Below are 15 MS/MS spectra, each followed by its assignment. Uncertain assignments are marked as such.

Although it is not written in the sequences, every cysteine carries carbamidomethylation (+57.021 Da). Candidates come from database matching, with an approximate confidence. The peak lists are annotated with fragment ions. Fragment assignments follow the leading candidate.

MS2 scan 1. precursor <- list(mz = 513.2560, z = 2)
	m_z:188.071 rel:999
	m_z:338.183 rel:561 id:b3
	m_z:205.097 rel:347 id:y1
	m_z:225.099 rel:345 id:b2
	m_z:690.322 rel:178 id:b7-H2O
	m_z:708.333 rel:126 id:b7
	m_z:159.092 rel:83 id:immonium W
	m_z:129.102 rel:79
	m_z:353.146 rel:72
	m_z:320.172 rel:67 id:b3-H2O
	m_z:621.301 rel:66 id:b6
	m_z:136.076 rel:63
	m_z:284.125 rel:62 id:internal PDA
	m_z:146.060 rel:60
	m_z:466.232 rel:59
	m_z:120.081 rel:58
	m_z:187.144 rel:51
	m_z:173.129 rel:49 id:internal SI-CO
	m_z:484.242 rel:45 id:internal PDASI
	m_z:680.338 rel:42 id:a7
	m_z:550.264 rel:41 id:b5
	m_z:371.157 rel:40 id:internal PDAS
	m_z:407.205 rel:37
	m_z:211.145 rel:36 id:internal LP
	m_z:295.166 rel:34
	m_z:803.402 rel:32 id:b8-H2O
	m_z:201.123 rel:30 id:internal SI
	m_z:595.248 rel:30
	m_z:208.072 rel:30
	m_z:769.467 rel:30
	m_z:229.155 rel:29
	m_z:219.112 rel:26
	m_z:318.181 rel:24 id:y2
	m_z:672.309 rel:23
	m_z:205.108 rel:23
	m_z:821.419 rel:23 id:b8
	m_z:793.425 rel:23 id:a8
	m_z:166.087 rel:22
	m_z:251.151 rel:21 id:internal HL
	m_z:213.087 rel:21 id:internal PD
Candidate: SHLPDASIW
Confidence: 98%
Modifications: none | Chemical formula: C47H68N12O14 | Mass error: -0.3 ppm | Protein's organism: Caenorhabditis elegans

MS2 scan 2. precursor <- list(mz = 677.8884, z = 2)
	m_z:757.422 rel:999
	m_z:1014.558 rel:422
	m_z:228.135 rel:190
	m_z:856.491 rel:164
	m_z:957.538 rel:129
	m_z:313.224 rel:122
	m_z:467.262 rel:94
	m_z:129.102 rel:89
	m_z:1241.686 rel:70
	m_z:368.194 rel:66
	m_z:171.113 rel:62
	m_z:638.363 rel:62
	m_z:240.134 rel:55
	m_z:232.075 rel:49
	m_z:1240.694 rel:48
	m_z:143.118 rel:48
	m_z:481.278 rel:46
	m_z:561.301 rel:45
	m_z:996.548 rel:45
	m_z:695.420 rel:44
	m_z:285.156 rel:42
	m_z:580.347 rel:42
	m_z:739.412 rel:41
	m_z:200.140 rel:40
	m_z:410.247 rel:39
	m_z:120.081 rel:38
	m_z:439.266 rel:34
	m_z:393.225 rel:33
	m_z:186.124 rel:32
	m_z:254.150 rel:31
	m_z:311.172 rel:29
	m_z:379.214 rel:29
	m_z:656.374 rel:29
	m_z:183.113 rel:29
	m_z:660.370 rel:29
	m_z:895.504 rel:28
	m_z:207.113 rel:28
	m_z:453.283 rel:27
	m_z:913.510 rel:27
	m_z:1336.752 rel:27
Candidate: none found

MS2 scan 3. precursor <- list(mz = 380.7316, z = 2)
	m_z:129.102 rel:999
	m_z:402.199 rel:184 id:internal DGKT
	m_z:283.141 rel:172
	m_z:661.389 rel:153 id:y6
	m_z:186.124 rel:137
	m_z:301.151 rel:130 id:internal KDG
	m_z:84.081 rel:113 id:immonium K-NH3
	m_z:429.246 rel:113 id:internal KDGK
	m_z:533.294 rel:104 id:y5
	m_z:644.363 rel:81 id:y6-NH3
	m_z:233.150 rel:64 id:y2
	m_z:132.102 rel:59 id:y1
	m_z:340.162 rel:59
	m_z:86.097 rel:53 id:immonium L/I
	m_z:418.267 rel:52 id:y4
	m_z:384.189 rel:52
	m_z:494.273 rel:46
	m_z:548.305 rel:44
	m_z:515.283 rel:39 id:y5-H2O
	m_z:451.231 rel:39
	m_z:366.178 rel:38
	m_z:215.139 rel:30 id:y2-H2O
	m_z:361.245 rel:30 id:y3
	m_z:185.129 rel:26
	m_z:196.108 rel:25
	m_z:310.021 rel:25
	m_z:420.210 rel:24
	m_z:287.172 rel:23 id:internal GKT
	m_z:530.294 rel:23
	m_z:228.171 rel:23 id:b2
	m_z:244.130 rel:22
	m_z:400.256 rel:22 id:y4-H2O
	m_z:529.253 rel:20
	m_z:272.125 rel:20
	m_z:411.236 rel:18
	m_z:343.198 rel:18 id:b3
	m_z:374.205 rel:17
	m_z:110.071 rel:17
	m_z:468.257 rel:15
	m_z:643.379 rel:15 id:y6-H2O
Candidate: VKDGKTL
Confidence: 90%
Modifications: none | Chemical formula: C33H61N9O11 | Mass error: -0.5 ppm

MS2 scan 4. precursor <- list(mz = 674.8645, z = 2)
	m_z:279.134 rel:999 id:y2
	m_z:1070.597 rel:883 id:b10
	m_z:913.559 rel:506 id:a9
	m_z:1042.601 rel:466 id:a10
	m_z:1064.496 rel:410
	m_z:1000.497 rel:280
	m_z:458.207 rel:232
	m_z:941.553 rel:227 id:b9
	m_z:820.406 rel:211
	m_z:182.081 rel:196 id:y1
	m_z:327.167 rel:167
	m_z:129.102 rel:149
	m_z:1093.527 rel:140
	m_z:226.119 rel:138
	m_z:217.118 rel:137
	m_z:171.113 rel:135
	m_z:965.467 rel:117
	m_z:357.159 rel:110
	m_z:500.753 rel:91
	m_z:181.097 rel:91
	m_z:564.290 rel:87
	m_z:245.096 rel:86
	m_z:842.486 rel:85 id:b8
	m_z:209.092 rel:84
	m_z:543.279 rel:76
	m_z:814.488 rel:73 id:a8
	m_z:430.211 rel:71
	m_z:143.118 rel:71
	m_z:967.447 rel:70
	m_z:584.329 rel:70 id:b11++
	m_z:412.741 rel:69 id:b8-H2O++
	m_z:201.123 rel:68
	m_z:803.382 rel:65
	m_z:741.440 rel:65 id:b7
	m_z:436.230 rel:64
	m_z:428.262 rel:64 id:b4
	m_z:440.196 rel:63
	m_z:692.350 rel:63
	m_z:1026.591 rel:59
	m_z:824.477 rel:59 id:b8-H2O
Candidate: GTIRKGQTVEPY
Confidence: 98%
Modifications: none | Chemical formula: C59H97N17O19 | Mass error: -0.2 ppm | Protein's organism: Caenorhabditis elegans

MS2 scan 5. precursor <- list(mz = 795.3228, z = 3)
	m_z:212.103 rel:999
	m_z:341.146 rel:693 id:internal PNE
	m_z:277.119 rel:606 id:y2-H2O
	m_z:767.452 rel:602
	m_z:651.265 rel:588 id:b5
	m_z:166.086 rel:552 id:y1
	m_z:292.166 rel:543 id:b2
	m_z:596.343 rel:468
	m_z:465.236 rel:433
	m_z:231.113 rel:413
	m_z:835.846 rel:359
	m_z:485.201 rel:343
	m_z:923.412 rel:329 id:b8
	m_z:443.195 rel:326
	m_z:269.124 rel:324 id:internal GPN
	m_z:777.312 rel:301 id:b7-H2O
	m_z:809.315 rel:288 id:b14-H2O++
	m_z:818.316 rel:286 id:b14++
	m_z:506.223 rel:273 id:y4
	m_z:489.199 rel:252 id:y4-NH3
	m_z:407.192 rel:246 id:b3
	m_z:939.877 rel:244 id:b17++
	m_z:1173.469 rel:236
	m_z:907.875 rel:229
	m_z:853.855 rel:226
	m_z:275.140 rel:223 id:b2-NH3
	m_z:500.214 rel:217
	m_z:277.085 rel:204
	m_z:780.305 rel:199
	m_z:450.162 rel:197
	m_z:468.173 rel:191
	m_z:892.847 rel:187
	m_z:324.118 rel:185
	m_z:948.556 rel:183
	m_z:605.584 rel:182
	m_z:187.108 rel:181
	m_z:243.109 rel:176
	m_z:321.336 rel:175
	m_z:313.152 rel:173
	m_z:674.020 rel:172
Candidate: YKDEDGSKSM(ox)EM(ox)DSVSGPNEF
Confidence: 90%
Modifications: oxidation on M10 and oxidation on M12 | Chemical formula: C97H146N24O42S2 | Mass error: -0.1 ppm | Protein's organism: Caenorhabditis elegans

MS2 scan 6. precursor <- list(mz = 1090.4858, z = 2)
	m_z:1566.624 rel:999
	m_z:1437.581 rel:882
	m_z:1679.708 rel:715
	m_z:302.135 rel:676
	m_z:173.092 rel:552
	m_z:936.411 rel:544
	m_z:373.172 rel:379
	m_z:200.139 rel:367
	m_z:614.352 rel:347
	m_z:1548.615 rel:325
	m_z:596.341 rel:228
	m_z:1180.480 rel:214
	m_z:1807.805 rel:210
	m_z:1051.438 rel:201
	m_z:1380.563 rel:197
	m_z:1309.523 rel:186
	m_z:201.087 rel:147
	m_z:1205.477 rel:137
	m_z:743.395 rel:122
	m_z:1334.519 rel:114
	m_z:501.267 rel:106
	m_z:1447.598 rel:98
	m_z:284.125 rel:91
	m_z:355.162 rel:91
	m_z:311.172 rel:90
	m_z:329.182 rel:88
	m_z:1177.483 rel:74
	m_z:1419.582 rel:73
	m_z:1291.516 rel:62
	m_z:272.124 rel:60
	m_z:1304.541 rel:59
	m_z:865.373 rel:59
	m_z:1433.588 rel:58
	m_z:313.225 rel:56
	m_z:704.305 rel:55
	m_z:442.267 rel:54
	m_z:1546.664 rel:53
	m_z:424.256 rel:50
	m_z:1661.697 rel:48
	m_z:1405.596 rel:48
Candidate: not identified

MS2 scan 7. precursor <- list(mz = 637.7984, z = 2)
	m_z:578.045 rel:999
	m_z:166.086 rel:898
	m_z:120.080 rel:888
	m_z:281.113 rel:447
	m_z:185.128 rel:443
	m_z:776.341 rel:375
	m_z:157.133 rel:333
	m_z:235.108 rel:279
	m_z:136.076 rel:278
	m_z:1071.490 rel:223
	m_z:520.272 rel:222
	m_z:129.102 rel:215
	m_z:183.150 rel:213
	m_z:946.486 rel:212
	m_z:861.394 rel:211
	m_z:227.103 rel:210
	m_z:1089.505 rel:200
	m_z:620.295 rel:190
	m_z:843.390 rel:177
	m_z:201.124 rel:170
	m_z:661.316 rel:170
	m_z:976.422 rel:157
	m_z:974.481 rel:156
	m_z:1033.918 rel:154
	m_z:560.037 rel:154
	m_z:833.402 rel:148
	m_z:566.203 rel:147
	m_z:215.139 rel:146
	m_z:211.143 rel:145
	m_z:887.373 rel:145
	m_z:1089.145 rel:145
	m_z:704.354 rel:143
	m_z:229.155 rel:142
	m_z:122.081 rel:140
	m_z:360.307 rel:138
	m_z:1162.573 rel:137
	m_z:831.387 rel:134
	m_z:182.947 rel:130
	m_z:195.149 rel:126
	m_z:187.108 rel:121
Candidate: no peptide assigned

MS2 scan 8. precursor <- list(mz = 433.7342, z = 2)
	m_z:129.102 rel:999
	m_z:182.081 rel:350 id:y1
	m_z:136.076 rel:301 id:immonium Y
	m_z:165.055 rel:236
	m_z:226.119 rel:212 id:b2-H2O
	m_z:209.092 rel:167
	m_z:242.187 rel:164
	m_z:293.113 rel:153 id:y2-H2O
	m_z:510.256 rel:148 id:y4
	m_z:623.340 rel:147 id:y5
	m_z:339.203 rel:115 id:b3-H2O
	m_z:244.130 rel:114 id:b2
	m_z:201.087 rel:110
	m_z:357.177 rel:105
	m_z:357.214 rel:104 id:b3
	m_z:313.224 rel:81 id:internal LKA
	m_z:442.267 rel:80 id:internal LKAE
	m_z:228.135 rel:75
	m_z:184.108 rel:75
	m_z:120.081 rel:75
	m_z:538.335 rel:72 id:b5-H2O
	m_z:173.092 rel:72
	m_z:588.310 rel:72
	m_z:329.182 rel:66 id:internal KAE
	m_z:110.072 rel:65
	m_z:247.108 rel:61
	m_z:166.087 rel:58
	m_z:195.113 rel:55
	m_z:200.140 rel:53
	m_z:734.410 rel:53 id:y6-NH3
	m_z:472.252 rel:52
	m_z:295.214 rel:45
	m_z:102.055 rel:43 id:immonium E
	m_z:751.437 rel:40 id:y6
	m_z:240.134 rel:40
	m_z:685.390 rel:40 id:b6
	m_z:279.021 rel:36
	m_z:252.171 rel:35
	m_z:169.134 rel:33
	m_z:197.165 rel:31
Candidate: DKLKAEY
Confidence: 90%
Modifications: none | Chemical formula: C39H63N9O13 | Mass error: -0.8 ppm | Protein's organism: Caenorhabditis elegans

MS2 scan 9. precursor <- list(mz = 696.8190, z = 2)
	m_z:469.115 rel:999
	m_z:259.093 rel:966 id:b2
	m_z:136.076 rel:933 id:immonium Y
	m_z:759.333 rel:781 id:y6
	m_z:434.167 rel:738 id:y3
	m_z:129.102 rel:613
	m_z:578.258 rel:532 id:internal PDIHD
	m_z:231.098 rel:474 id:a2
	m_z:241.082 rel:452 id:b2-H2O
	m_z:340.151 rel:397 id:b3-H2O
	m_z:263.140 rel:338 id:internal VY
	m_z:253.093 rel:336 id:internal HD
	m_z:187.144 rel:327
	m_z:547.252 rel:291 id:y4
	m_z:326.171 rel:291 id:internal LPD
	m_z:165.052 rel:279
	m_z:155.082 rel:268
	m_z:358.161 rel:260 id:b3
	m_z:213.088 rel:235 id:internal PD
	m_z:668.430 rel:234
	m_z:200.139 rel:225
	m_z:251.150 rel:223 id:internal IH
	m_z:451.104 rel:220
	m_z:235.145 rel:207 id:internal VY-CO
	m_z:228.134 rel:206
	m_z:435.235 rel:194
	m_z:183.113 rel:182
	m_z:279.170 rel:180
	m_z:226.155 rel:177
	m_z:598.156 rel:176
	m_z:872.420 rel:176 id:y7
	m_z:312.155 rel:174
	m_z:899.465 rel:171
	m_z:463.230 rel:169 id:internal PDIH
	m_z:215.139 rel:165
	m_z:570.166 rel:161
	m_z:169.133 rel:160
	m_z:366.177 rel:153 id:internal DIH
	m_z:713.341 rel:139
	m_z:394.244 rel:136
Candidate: EEVYLPDIHDY
Confidence: 99%
Modifications: none | Chemical formula: C64H89N13O22 | Mass error: -0.8 ppm | Protein's organism: Caenorhabditis elegans

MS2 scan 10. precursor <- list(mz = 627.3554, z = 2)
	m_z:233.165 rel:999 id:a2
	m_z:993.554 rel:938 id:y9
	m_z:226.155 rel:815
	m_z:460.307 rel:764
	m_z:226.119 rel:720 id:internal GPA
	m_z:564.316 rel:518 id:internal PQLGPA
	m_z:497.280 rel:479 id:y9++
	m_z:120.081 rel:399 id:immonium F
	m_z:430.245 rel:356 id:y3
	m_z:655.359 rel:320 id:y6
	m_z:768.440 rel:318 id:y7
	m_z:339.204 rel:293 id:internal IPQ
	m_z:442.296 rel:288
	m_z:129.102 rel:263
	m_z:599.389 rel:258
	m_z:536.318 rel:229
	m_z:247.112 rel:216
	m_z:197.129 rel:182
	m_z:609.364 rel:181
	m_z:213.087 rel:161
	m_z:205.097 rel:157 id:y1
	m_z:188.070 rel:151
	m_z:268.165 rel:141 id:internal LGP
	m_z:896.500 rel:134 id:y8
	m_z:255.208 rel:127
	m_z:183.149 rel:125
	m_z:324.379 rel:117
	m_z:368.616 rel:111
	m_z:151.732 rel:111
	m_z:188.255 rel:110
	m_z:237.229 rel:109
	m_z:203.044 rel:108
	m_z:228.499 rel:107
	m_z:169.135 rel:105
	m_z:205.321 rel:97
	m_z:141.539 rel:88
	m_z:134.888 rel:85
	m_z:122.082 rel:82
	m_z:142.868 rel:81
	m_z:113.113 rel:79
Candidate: FIPQLGPAPKW
Confidence: 99%
Modifications: none | Chemical formula: C63H92N14O13 | Mass error: -0.5 ppm | Protein's organism: Caenorhabditis elegans

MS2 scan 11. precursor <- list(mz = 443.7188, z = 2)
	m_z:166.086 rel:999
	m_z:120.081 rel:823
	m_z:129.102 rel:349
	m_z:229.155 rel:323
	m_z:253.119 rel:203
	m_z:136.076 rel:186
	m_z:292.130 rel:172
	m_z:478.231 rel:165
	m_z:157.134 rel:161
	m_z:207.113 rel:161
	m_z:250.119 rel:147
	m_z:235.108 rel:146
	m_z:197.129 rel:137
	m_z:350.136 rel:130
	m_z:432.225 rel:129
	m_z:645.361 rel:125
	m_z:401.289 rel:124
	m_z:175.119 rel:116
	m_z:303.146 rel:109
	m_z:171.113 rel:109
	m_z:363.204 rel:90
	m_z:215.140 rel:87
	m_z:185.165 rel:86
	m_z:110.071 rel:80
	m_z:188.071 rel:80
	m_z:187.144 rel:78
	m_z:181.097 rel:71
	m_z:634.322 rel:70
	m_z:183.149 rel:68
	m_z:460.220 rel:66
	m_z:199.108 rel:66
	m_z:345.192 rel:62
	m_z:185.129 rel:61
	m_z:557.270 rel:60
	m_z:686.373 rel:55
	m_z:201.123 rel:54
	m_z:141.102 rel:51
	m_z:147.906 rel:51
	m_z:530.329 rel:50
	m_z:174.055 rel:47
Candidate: unassigned

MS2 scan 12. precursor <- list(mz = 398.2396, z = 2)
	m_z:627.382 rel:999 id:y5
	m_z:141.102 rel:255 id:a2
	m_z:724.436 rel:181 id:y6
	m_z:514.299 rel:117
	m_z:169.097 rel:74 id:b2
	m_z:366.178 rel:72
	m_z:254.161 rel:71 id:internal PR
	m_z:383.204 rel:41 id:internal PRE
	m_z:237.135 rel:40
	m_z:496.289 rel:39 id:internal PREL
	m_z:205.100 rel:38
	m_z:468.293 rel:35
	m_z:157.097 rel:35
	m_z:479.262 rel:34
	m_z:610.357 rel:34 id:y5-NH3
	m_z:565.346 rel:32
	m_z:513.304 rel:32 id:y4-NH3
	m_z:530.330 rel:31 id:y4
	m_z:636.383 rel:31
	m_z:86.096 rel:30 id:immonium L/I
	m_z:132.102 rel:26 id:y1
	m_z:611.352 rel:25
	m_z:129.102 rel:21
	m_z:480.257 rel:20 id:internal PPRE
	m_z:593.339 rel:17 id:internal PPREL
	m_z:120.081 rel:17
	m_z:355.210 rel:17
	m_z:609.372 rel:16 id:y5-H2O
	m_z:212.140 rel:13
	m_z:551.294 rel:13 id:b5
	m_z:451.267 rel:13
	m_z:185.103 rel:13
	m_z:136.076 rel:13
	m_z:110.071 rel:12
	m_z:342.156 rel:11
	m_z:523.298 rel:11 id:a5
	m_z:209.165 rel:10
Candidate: APPRELL
Confidence: 95%
Modifications: none | Chemical formula: C36H62N10O10 | Mass error: -0.5 ppm | Protein's organism: Caenorhabditis elegans

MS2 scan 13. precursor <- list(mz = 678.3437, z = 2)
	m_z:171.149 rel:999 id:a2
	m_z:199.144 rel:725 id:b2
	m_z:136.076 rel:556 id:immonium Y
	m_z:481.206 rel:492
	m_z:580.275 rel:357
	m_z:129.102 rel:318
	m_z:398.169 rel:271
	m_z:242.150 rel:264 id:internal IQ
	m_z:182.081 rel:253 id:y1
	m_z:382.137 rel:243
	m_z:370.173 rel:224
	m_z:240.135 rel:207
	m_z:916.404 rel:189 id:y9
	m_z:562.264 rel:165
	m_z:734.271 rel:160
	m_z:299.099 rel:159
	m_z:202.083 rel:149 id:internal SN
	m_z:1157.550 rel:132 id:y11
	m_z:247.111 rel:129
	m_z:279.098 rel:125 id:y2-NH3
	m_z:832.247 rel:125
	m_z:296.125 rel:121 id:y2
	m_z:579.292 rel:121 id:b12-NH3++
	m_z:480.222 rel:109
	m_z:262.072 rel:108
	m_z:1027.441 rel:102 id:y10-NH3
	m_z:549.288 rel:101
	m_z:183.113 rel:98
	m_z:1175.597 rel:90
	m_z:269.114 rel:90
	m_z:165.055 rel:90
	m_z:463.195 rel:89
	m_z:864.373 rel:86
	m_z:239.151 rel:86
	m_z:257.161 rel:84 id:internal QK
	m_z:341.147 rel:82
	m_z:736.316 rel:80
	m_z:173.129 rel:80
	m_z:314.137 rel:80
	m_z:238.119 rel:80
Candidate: VVIQKSSGSSSNY
Confidence: 90%
Modifications: none | Chemical formula: C57H94N16O22 | Mass error: -0.0 ppm | Protein's organism: Caenorhabditis elegans

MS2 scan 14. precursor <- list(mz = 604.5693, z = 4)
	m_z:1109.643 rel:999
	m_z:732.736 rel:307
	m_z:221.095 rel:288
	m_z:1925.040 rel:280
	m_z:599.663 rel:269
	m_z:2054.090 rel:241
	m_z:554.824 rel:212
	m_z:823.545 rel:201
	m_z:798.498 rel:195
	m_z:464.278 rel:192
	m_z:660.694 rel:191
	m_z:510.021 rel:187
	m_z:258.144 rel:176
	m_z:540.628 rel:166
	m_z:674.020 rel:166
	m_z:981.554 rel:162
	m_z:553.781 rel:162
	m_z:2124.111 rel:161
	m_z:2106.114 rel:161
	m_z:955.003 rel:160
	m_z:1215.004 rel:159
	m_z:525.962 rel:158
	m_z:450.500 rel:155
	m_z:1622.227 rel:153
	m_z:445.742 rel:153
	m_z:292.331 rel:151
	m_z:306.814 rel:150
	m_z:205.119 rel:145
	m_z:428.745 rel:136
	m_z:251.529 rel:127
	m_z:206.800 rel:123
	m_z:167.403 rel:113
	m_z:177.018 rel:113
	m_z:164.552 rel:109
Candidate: unidentified

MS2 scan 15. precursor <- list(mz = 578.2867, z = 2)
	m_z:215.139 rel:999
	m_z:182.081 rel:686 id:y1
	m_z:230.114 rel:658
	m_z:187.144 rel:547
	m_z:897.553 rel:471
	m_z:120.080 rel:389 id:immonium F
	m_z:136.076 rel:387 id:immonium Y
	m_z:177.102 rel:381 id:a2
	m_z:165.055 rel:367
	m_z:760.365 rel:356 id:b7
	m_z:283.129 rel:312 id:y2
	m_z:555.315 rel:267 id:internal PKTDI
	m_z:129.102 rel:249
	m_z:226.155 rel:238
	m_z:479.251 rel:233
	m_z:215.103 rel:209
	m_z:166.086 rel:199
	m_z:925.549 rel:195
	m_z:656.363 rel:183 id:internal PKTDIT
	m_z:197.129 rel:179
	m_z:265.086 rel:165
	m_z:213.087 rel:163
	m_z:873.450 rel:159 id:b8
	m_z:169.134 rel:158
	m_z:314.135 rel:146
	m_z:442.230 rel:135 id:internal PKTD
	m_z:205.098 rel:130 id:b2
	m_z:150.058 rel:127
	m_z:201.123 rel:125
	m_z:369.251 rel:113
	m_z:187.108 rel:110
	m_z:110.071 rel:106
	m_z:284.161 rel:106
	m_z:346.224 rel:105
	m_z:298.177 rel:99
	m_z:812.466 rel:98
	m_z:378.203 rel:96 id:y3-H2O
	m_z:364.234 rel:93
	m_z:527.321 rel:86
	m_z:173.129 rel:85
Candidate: GFNPKTDITY
Confidence: 90%
Modifications: none | Chemical formula: C53H78N12O17 | Mass error: -1.7 ppm | Protein's organism: Caenorhabditis elegans

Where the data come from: This sample is of Caenorhabditis elegans origin. The proteins underwent chymotrypsin digestion.